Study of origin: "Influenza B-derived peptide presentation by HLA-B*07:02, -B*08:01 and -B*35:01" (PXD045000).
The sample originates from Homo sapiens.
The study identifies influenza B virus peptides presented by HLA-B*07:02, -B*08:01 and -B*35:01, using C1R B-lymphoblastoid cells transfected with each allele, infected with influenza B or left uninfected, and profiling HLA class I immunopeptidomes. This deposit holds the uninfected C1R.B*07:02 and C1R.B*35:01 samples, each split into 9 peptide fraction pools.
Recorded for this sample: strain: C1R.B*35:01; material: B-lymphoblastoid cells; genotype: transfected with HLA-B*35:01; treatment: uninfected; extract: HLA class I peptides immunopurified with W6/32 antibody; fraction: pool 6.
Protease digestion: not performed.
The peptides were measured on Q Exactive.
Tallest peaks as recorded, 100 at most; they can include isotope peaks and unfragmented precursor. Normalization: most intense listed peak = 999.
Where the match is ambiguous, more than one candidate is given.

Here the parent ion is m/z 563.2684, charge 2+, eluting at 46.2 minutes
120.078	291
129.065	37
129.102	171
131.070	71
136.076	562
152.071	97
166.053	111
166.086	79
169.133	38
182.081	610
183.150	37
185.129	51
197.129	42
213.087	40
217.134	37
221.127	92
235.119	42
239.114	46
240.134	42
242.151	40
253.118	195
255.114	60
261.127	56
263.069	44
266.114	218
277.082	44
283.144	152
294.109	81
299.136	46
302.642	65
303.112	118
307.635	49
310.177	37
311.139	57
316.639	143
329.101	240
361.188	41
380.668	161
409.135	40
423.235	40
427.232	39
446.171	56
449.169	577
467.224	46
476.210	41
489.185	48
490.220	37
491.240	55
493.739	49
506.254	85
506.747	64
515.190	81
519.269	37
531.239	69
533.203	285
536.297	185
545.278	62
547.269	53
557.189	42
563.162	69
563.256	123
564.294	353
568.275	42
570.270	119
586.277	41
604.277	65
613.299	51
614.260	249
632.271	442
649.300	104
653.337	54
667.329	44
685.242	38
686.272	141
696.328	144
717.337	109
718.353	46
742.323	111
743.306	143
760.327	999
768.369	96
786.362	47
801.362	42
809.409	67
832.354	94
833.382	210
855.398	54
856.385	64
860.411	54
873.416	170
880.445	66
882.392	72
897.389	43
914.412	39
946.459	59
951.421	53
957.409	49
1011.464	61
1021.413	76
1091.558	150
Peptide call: M(+15.99)PSNSVQLAY
Probability: 0.99
Also possible: none
Modifications: oxidation on M1; Mass error: +4.5 ppm; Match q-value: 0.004; Source protein: Probable helicase senataxin (SETX, Q7Z333); Neutral mass: 1124.522 Da; Residues the ladder does not order: M1-N4
Matched peaks: 136.076: Imm-Y; 182.081: y1; 253.118: y2; 299.136: internal-PSN; 446.171: b4; 515.190: b5-H2O; 533.203: b5; 568.275: b6-CH4SO; 604.277: a6; 613.299: internal-PSNSVQ; 614.260: b6-H2O; 632.271: b6; 696.328: b7-CH4SO; 742.323: b7-H2O; 743.306: b7-NH3; 760.327: b7; 855.398: b8-H2O; 856.385: b8-NH3; 873.416: b8